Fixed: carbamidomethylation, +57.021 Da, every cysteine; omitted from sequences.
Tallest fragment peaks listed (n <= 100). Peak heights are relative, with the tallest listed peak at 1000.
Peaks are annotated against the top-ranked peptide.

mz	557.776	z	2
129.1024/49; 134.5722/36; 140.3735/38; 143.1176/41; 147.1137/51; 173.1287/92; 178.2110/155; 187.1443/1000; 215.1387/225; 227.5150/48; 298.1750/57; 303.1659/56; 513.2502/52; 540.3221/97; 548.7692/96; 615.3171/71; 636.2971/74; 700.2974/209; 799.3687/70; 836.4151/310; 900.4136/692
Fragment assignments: y1+ +K = 147.1137; y5+ = 700.2974; y6+ +V = 799.3687; y7+ +T = 900.4136; b2+ +TL = 215.1387; y1-H2O+ = 129.1024; y5-CH4SO+ = 636.2971; y7-CH4SO+ = 836.4151; b3-H2O+ = 298.1750; a2+ = 187.1443; precursor-H2O++ = 548.7692
Top candidate: TLTVM[Oxidation]QYDK
Certainty: 0.99
Chemical formula: C48H79N11O17S; Bond coverage: 4 of 8; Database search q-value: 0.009; Protein: Nuclear receptor coactivator 5 (LOC113501070, A0A7E5WCI1); Location: 338-346; Taxon: Trichoplusia ni; Neutral mass: 1113.537 Da; Residues whose order the peaks leave open: T1-L2, M5-D8

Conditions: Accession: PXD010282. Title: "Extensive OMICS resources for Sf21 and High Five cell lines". The study covers Spodoptera frugiperda and Trichoplusia ni. Sample details: strain: High Five; material: cells; extract: tryptic peptides, high pH reversed-phase prefractionated; method: MaxQuant Andromeda peak list, HCD FTMS. Enzyme used for proteolysis: trypsin. Multiply charged fragments may be listed at their singly charged m/z, since the data were charge-deconvoluted.